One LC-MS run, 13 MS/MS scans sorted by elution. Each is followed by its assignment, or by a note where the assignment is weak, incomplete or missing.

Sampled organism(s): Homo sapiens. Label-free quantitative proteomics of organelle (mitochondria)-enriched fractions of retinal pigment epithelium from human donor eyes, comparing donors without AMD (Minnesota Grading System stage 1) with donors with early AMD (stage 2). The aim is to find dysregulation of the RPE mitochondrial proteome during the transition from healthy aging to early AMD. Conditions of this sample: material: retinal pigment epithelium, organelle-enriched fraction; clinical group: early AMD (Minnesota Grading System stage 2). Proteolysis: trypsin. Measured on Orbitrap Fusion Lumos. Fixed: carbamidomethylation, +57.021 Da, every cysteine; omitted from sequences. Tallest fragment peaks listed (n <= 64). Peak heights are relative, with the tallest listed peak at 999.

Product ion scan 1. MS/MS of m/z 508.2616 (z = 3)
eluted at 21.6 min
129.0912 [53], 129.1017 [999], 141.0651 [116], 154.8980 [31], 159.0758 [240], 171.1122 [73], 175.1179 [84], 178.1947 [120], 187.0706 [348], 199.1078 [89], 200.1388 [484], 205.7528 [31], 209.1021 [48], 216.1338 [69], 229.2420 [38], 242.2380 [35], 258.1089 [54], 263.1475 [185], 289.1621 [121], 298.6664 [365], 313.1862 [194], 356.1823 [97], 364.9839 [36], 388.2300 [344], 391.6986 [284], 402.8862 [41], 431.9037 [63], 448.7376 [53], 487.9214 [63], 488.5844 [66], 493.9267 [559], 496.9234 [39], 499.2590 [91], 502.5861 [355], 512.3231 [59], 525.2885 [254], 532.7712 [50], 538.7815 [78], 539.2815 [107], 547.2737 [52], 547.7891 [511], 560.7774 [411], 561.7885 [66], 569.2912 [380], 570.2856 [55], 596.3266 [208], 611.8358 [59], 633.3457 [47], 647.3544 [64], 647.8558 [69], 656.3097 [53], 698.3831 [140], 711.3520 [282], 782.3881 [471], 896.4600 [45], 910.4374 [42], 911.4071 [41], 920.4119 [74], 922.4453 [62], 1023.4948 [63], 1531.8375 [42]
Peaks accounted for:
159.0758,a2
175.1179,y1
187.0706,b2
258.1089,b3
263.1475,y4++
289.1621,y2
298.6664,y5++
356.1823,y6++
388.2300,y3
391.6986,y7++
499.2590,b10++
525.2885,y4
596.3266,y5
711.3520,y6
782.3881,y7
Peptide: GEAKPTRADAHVNR with an M+1 precursor, fairly high, 90%
Modified residues: none
Theoretical neutral mass: 1520.7808 Da

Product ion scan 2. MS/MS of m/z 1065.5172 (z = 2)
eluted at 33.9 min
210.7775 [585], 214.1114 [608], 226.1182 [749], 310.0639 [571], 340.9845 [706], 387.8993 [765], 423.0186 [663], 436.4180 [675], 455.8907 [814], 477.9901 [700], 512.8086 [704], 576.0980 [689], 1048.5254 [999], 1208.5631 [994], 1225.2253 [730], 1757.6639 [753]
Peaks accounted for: no assignments
Peptide: unknown

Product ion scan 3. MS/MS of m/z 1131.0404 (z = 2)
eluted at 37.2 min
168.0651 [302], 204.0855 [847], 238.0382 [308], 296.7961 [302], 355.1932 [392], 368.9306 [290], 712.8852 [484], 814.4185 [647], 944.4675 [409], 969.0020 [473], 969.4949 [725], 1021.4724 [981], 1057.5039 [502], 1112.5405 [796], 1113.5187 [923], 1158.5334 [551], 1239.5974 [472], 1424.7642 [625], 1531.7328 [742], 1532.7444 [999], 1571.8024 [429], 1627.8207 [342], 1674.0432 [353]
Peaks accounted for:
355.1932,internal-PEK
1021.4724,y9
1158.5334,y10
1239.5974,b11
1531.7328,y13
1532.7444,y13 isotope
Peptide: SEGTPEKPLYHPCVCTGSIK with an M+1 precursor, low, 60%

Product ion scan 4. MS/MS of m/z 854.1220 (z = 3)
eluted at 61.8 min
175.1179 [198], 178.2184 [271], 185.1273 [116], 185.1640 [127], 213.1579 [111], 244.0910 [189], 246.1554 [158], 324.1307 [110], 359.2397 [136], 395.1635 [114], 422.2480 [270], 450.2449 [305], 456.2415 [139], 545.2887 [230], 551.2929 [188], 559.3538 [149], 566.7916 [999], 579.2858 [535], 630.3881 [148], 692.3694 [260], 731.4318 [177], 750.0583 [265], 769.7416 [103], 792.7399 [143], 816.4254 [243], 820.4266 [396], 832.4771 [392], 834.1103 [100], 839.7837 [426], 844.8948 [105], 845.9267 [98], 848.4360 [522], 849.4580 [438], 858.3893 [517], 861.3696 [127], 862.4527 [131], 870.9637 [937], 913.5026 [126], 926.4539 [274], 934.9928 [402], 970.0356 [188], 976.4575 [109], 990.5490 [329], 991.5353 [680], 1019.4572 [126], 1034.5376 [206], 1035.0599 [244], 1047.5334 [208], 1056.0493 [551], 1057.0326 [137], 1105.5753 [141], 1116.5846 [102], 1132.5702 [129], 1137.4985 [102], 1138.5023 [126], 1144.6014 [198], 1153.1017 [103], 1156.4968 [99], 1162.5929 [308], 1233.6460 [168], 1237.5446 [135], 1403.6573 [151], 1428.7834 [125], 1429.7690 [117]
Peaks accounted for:
175.1179,y1
185.1273,b2
185.1640,internal-IV-CO
213.1579,internal-IV
324.1307,internal-GHE
395.1635,internal-AGHE
422.2480,a5
450.2449,b5
551.2929,a6
566.7916,y10++
579.2858,b6
692.3694,b7
816.4254,y23+++
820.4266,b8
848.4360,precursor-NH3+++
862.4527,y16-NH3++
870.9637,y16++
934.9928,y17++
991.5353,y18++
1047.5334,y19-NH3++
1056.0493,y19++
1132.5702,y10
1153.1017,y21++
1428.7834,b14
Peptide: LAAGHELQPLAIVDQ[Deamidated]RPSSRASSR, very low, 15%; else LAAGHELQPLAIVDQR[Deamidated]PSSRASSR, very low, 10%; else LAAGHELQPLAIVDQRPSSR[Deamidated]ASSR, very low, 10%

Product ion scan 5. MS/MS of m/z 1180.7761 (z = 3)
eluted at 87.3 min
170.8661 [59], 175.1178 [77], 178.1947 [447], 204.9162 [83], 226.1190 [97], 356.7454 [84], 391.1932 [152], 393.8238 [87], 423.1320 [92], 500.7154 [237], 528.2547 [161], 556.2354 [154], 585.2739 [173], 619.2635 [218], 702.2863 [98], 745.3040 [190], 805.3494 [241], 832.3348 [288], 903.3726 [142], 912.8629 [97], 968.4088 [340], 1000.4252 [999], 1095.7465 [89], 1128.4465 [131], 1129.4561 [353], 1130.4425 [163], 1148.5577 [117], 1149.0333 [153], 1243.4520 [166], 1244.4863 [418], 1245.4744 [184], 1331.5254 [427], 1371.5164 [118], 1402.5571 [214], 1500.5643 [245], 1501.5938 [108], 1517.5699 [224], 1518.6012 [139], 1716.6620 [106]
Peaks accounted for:
175.1178,y1
391.1932,y3
423.1320,internal-DCF
500.7154,y9++
528.2547,y4
556.2354,y10-H2O++
585.2739,y5
619.2635,b5
745.3040,y6
805.3494,b6
832.3348,y7
903.3726,y8
912.8629,y16++
968.4088,b7
1000.4252,y9
1128.4465,b8
1129.4561,y10
1243.4520,b9
1244.4863,y11
1331.5254,y12
1371.5164,b10
1402.5571,y13
1500.5643,b11
1517.5699,y14
1716.6620,b13
Peptide: CIPQ[Ammonia-loss]HWYCDQETDCFDASDEPASCGHSER, medium, 70%

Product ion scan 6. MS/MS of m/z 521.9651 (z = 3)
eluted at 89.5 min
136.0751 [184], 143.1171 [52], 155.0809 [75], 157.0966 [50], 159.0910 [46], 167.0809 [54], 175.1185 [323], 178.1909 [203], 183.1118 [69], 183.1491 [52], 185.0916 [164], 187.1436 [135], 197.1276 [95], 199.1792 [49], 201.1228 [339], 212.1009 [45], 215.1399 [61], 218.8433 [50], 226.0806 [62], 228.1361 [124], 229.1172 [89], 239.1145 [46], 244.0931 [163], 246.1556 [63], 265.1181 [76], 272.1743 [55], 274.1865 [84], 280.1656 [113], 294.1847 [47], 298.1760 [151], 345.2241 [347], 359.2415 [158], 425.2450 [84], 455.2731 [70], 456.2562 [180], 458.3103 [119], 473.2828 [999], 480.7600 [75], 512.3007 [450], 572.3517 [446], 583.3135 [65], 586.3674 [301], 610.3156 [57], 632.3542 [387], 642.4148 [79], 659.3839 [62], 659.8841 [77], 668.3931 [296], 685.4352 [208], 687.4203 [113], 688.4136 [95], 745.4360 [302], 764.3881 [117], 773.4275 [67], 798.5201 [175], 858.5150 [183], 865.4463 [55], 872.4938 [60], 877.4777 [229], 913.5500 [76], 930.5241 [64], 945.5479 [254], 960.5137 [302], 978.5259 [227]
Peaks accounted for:
136.0751,Imm-Y
175.1185,y1
183.1118,b2-H2O
201.1228,b2
246.1556,y2
345.2241,y3
455.2731,y4-H2O
456.2562,y4-NH3
473.2828,y4
480.7600,b9-H2O++
586.3674,y5
960.5137,b9-H2O
978.5259,b9
Peptide: SLSKLNTYALQVAR, fairly high, 90%
Modified residues: none
Theoretical neutral mass: 1562.8780 Da

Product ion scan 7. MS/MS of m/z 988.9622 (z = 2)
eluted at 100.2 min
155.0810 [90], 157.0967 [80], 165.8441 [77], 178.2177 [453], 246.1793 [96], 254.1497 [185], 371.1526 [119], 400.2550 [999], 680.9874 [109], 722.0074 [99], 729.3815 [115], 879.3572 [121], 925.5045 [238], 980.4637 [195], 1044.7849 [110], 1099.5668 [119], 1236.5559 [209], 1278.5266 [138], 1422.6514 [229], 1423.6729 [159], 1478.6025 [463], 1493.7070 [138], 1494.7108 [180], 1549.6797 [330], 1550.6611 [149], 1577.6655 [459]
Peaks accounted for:
155.0810,internal-PG
157.0967,a2
246.1793,y2
254.1497,internal-VPG
371.1526,b4
400.2550,y4
980.4637,precursor-NH3++
1099.5668,y11
1236.5559,y12
1278.5266,b12
1422.6514,y13
1478.6025,b14
1493.7070,y14
1494.7108,y14 isotope
1549.6797,a15
1577.6655,b15
Peptide: SPGELAWDAAEEAEVPGVK, carrying a sodium ion in place of a proton (+21.982 Da) at an undetermined site, fairly high, 90%

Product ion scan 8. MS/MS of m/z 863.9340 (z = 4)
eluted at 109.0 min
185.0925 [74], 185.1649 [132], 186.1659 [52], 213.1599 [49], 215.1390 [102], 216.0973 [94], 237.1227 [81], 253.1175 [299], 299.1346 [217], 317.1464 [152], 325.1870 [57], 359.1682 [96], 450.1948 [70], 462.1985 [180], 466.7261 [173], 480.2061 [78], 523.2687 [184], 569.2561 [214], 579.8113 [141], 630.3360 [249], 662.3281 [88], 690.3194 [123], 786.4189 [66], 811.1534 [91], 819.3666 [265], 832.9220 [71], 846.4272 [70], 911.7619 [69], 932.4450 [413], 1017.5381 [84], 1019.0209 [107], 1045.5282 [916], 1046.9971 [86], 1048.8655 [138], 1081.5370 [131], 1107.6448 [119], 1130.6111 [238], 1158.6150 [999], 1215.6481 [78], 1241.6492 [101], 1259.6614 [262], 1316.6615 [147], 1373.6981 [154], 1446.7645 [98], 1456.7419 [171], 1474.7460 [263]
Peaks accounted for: no assignments
Peptide: no confident match

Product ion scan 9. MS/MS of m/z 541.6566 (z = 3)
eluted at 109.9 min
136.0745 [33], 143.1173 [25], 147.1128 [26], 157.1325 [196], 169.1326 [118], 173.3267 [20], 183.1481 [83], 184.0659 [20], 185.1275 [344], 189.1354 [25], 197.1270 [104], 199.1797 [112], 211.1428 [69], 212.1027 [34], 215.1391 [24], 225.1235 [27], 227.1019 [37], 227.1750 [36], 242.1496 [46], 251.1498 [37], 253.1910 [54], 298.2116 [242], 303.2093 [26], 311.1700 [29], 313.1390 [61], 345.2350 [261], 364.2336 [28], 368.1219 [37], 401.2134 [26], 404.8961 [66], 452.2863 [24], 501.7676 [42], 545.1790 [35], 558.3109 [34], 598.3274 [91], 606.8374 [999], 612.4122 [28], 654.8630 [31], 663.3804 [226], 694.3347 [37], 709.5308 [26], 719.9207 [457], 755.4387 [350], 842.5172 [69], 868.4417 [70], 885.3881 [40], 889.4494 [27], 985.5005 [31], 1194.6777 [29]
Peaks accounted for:
157.1325,a2
183.1481,internal-LP-CO
185.1275,b2
199.1797,internal-LL-CO
211.1428,internal-LP
227.1750,internal-LL
242.1496,internal-LQ
298.2116,b3
345.2350,y2
452.2863,internal-PLLQ
501.7676,y8++
558.3109,y9++
598.3274,y10-NH3++
606.8374,y10++
654.8630,y11-NH3++
663.3804,y11++
719.9207,y12++
755.4387,y13++
889.4494,y7
985.5005,y8-NH3
Peptide: IALLPLLQAETDR[Methyl]R, low, 45%; else IALLPLLQAETDRR[Methyl], low, 45%

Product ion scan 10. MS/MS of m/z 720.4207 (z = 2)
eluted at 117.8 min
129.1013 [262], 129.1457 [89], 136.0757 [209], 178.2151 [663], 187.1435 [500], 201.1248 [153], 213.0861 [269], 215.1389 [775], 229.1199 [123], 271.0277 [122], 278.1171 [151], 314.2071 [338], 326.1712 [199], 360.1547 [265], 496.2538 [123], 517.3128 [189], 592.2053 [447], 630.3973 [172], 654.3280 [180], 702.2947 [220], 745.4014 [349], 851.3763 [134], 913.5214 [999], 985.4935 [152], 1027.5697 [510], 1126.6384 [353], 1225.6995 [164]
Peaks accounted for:
187.1435,a2
215.1389,b2
314.2071,b3
517.3128,y4
630.3973,y5
913.5214,y7
1027.5697,y8
1126.6384,y9
1225.6995,y10
Peptide: TLVVNPWLTQVR[Methyl], fairly high, 85%
Modified residues: methylation on R12
Theoretical neutral mass: 1438.8296 Da

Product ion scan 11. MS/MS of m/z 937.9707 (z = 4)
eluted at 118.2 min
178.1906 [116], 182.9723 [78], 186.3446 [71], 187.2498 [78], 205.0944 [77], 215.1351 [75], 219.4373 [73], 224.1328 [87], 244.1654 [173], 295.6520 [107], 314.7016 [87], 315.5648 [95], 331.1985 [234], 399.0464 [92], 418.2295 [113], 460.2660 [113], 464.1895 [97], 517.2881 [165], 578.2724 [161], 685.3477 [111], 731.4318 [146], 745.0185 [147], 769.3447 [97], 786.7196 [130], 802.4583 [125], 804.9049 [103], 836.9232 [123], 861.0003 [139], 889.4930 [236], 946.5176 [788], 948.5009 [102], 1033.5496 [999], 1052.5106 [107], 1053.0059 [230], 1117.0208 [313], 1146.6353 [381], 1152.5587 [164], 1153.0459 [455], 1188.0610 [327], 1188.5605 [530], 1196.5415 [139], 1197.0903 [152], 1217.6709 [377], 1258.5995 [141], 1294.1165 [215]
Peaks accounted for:
205.0944,b2
244.1654,y2
331.1985,y3
418.2295,y4
731.4318,y7
745.0185,b21+++
802.4583,y8
804.9049,b15++
889.4930,y9
946.5176,y10
1033.5496,y11
1052.5106,b20++
1053.0059,b20++ isotope
1117.0208,b21++
1146.6353,y12
1188.0610,b23++
1188.5605,b23++ isotope
1217.6709,y13
Peptide: FGSADNIAHLKDPLEDGPPEEAAR[Deamidated]ALSGSATLVSSPK, fairly high, 90%
Modified residues: citrullination on R24
Theoretical neutral mass: 3747.8592 Da

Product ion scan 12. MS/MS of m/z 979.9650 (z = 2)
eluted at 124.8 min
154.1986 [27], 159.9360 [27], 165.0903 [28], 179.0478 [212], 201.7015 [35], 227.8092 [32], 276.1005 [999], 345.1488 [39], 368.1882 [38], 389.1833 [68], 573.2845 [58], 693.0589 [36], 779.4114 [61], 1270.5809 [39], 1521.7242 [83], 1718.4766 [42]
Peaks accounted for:
179.0478,y1
276.1005,y2
389.1833,y3
1270.5809,b13
Peptide: SLGPLGGGSQTWEGSGVLPC, low, 60%

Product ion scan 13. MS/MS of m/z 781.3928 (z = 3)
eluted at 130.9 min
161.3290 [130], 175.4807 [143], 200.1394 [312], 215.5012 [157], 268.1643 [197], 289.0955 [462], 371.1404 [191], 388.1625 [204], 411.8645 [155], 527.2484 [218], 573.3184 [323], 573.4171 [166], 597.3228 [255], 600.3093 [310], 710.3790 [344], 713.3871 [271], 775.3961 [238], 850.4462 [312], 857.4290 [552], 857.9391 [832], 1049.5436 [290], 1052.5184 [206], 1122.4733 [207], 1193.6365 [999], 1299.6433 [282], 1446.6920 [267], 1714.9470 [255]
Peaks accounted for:
200.1394,a2
268.1643,internal-LPG
371.1404,b3-NH3
388.1625,b3
600.3093,y6
713.3871,y7
775.3961,precursor-H2O+++
850.4462,y8
857.4290,y16++
1049.5436,y10
1299.6433,y12
1446.6920,y13
Peptide: QVCQLPGLFSYAQHIASID[Dehydrated]GR, very low, 20%; else QVCQLPGLFSYAQHIAS[Dehydrated]IDGR, very low, 15%